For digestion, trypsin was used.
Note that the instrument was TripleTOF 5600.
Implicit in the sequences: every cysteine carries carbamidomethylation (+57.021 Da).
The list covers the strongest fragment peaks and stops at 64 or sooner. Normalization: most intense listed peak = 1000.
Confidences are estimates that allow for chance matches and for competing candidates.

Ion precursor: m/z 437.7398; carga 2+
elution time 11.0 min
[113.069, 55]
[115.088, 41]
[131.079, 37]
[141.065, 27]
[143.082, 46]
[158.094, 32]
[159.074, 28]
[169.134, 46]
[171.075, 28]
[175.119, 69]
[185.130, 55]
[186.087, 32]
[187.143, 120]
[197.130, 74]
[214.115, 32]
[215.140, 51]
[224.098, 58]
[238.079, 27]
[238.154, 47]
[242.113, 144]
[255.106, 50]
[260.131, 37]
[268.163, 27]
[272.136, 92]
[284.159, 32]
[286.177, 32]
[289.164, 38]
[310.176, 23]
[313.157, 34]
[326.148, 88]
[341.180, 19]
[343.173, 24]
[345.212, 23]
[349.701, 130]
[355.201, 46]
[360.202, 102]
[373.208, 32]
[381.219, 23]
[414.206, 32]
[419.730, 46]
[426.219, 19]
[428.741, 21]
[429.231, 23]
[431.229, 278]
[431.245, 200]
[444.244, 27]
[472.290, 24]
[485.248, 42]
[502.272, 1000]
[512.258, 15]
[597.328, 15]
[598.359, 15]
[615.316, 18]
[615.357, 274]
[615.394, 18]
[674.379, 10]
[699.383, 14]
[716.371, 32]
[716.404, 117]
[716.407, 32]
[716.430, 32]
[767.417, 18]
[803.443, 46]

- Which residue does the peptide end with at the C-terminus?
  Arginine, symbol R.

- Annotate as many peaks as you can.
  y1 at 175.12; y2 at 289.16; y3 at 360.20; y5 at 502.27; y6 at 615.36; y7 at 716.40; y8 at 803.44; b2 at 159.07; b4 at 373.21; b5 at 444.24; y1-NH3 at 158.09; y2-NH3 at 272.14; y3-NH3 at 343.17; y4-NH3 at 414.21; y5-NH3 at 485.25; y7-NH3 at 699.38; y7-H2O++ at 349.70; b2-H2O at 141.07; b3-H2O at 242.11; b4-H2O at 355.20; a4 at 345.21; precursor-NH3++ at 429.23; int(AA) at 143.08; int(LA) at 185.13; int(AN) at 186.09; int(TL-CO) at 187.14; int(TL-H2O) at 197.13; int(TL) at 215.14; int(TLA-H2O) at 268.16; int(TLA) at 286.18

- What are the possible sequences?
  ASTLAAANR
Confidence in the match: 99%

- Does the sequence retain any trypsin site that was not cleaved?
  None were missed.

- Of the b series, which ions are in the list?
  b2, b4 and b5.

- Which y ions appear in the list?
  y1, y2, y3, y5, y6, y7 and y8.

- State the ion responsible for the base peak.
  It is y5 at m/z 502.272: the last 5 residues (AAANR), charge 1+.